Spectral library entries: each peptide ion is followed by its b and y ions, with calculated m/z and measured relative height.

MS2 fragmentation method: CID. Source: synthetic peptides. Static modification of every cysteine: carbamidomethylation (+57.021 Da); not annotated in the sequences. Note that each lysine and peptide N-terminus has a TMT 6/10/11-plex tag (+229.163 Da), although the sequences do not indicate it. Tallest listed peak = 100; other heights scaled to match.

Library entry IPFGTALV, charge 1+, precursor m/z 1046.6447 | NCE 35
343.254	12	b1
403.255	3	y4
440.307	3	b2
587.375	27	b3
644.397	5	b4
704.398	100	y7
745.445	15	b5
816.482	38	b6
929.566	75	b7

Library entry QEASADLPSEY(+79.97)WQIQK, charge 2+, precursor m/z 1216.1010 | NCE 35
358.229	2	b1
376.276	8	y1
487.271	13	b2
504.334	10	y2
558.308	9	b3
617.418	10	y3
645.341	9	b4
716.378	9	b5
744.360	1	y9(2+)
745.477	3	y4
831.405	100	b6
858.416	2	y11(2+)
893.934	1	y12(2+)
931.556	8	y5
944.489	50	b7
1041.541	3	b8
1128.573	4	b9
1174.586	9	y6
1257.616	5	b10
1303.629	3	y7
1390.661	18	y8
1487.713	40	y9
1500.646	3	b11
1600.797	32	y10
1686.725	3	b12
1715.824	6	y11
1786.861	5	y12
1814.784	2	b13
1873.893	2	y13
1927.868	4	b14
1944.931	4	y14

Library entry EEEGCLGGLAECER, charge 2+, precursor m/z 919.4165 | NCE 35
304.162	2	y2
359.213	32	b1
446.203	1	y8(2+)
464.192	32	y3
488.255	49	b2
593.235	14	y4
617.298	72	b3
664.272	25	y5
674.319	22	b4
675.792	3	y12(2+)
777.356	14	y6
834.377	89	y7
891.399	80	y8
947.434	41	b6
1004.456	69	b7
1061.477	45	b8
1164.514	16	y10
1174.561	55	b9
1221.535	100	y11
1245.598	49	b10
1350.578	48	y12
1374.641	53	b11
1479.620	39	y13
1534.672	8	b12
1663.714	24	b13

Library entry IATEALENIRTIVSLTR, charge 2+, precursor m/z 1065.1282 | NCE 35
343.254	24	b1
414.291	21	b2
473.296	10	y8(2+)
476.283	14	y4
515.339	24	b3
575.351	21	y5
586.859	10	y10(2+)
644.382	62	b4
651.380	7	y11(2+)
670.890	7	b10(2+)
688.435	21	y6
707.922	14	y12(2+)
715.419	52	b5
721.414	10	b11(2+)
743.441	76	y13(2+)
777.956	10	b12(2+)
789.483	38	y7
807.962	21	y14(2+)
827.490	31	b13(2+)
828.503	55	b6
858.486	17	y15(2+)
871.006	21	b14(2+)
894.005	28	y16(2+)
927.549	34	b15(2+)
945.584	24	y8
957.545	100	b7
978.072	86	b16(2+)
1071.588	17	b8
1172.711	59	y10
1184.672	31	b9
1301.754	17	y11
1340.774	24	b10
1414.838	7	y12
1441.821	21	b11
1485.875	28	y13
1554.905	17	b12
1614.917	7	y14
1653.974	21	b13
1741.006	3	b14
1787.002	7	y16
1854.090	7	b15
1955.137	45	b16

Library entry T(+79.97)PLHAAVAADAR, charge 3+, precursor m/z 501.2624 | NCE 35
175.119	3	y1
246.156	46	y2
361.183	1	y3
379.694	23	b4(2+)
411.184	10	b1
415.212	15	b5(2+)
432.220	3	y4
441.233	7	y9(2+)
450.731	40	b6(2+)
535.784	13	b8(2+)
546.301	10	y11(2+)
571.302	5	b9(2+)
602.326	10	y6
621.321	8	b3
628.816	100	b10(2+)
664.334	2	b11(2+)
673.363	11	y7
744.400	11	y8
758.380	2	b4
829.417	1	b5

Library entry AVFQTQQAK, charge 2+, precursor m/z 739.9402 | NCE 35
301.207	59	b1
376.276	74	y1
400.276	60	b2
402.742	3	y5(2+)
447.313	46	y2
540.306	3	y7(2+)
547.344	48	b3
575.371	45	y3
675.403	74	b4
703.430	46	y4
776.450	23	b5
804.478	62	y5
904.509	29	b6
932.536	44	y6
1032.568	44	b7
1079.605	100	y7
1103.605	49	b8
1178.673	47	y8

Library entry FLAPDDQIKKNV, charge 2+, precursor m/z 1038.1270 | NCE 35
377.239	29	b1
490.323	51	b2
561.360	71	b3
589.387	8	y3
594.397	25	y6(2+)
651.911	32	y7(2+)
658.413	1	b4
709.424	1	y8(2+)
743.937	5	b9(2+)
757.951	43	y9(2+)
773.440	48	b5
793.469	23	y10(2+)
850.011	29	y11(2+)
888.466	86	b6
922.566	36	b10(2+)
946.645	20	y4
979.588	83	b11(2+)
1016.525	10	b7
1059.729	8	y5
1129.609	10	b8
1187.788	79	y6
1302.815	53	y7
1417.842	4	y8
1486.867	9	b9
1514.894	100	y9
1585.931	29	y10
1699.015	13	y11

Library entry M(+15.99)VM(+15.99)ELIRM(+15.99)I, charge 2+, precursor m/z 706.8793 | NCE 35
377.206	67	b1
567.814	67	b7(2+)
641.332	67	b8(2+)
661.407	100	y5
752.352	33	b4

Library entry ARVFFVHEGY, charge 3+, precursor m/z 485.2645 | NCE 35
182.081	18	y1
229.158	2	b2(2+)
239.103	9	y2
368.145	4	y3
449.708	4	y7(2+)
475.295	61	b6(2+)
505.204	4	y4
543.824	100	b7(2+)
608.345	45	b8(2+)
636.856	29	b9(2+)
949.582	9	b6

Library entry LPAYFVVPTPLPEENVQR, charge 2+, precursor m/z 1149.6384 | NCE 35
343.254	7	b1
511.344	4	b3
516.289	3	y4
640.336	1	y11(2+)
645.331	4	y5
674.407	11	b4
821.476	16	b5
871.427	8	y7
920.544	37	b6
978.515	3	y17(2+)
1019.613	61	b7
1081.564	11	y9
1182.611	3	y10
1217.713	4	b9
1279.664	100	y11
1378.733	25	y12
1427.850	4	b11
1477.801	13	y13
1624.869	11	y14
1653.945	1	b13
1782.988	2	b14
1787.933	2	y15
1956.023	24	y17

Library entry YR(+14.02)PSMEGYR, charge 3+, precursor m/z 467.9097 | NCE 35
175.119	17	y1
282.179	22	b2(2+)
328.147	1	y5(2+)
330.705	2	b3(2+)
338.182	3	y2
371.663	1	y6(2+)
374.221	6	b4(2+)
393.234	13	b1
395.204	52	y3
420.189	17	y7(2+)
439.741	8	b5(2+)
504.263	39	b6(2+)
505.248	27	y8(2+)
524.246	29	y4
532.773	86	b7(2+)
563.350	2	b2
614.305	100	b8(2+)
655.287	17	y5
742.319	14	y6
839.372	17	y7
1064.540	7	b7

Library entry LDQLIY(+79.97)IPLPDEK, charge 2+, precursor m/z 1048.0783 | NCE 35
343.254	6	b1
376.276	50	y1
458.281	30	b2
464.271	1	y6(2+)
505.318	40	y2
520.813	2	y7(2+)
586.340	23	b3
642.328	5	y8(2+)
698.870	2	y9(2+)
699.424	27	b4
717.398	89	y4
755.412	5	y10(2+)
812.508	33	b5
819.441	9	y11(2+)
830.482	6	y5
876.955	20	y12(2+)
927.535	100	y6
1055.538	32	b6
1168.622	81	b7
1265.674	13	b8
1283.649	16	y8
1378.758	49	b9
1396.733	19	y9
1475.811	11	b10
1509.817	7	y10
1590.838	21	b11
1637.875	3	y11
1752.902	2	y12

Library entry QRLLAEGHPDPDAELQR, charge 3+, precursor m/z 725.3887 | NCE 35
406.271	1	b5(2+)
414.714	6	y7(2+)
416.262	6	y3
470.793	9	b6(2+)
472.228	1	y8(2+)
499.303	4	b7(2+)
520.754	4	y9(2+)
545.304	4	y4
567.833	38	b8(2+)
589.283	3	y10(2+)
616.341	28	y5
617.794	13	y11(2+)
673.873	100	b10(2+)
682.315	3	y12(2+)
717.834	1	y13(2+)
731.368	1	y6
740.498	4	b4
779.912	31	b12(2+)
811.535	3	b5
815.431	1	b13(2+)
828.421	72	y7
879.952	12	b14(2+)
908.969	3	y16(2+)
936.494	1	b15(2+)
940.578	9	b6
943.448	4	y8
997.599	9	b7
1000.524	6	b16(2+)
1040.501	29	y9
1134.658	12	b8
1234.581	1	y11